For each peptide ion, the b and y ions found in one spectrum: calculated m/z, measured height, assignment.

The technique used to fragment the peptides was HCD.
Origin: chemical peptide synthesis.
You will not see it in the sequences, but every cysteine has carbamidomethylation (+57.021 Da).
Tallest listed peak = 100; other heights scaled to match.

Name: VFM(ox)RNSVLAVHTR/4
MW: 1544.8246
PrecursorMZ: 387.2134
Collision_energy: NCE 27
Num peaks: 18
175.119 8 y1
207.116 30 y3++
247.144 3 b2
256.651 23 y4++
276.167 19 y2
292.169 18 y5++
348.711 33 y6++
376.181 5 b6++
384.891 2 y10+++
413.226 69 y3
433.903 20 y11+++
482.926 31 y12+++
512.294 55 y4
583.331 100 y5
650.351 5 y11++
696.415 71 y6
751.356 27 b6
1034.545 2 b9

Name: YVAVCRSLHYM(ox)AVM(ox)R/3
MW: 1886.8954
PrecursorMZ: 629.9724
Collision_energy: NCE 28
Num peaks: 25
175.119 6 y1
263.139 32 b2
334.176 11 b3
401.683 4 y6++
421.223 1 y3
470.212 7 y7++
492.260 6 y4
543.779 24 b9++
625.311 13 b10++
639.295 7 y5
648.321 2 y10++
698.829 5 b11++
728.336 14 y11++
734.347 3 b12++
749.376 28 b6
777.871 15 y12++
783.881 3 b13++
802.359 11 y6
813.389 100 y13++
836.408 3 b7
857.399 2 b14++
862.923 11 y14++
939.418 2 y7
949.492 11 b8
1086.551 5 b9

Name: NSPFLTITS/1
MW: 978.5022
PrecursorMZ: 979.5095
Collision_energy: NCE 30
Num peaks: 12
202.082 26 b2
207.098 19 y2
299.135 47 b3
320.182 4 y3
421.229 5 y4
446.203 100 b4
534.313 5 y5
559.287 66 b5
660.335 59 b6
773.419 15 b7
778.435 33 y7
874.467 7 b8

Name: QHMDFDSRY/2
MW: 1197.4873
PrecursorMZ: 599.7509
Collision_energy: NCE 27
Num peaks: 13
182.081 3 y1
266.125 12 b2
338.182 2 y2
397.165 6 b3
425.214 70 y3
509.214 13 b8++
535.722 25 y8++
540.241 16 y4
687.310 35 y5
774.288 3 b6
802.337 50 y6
933.377 100 y7
1070.436 1 y8

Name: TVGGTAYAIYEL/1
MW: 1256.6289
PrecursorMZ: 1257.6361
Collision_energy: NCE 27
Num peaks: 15
261.145 10 y2
315.166 6 b4
416.214 6 b5
424.208 26 y3
487.251 23 b6
537.292 13 y4
608.329 10 y5
650.314 42 b7
721.352 100 b8
771.392 29 y6
834.436 84 b9
842.429 6 y7
997.499 32 b10
1057.520 10 y10
1126.542 26 b11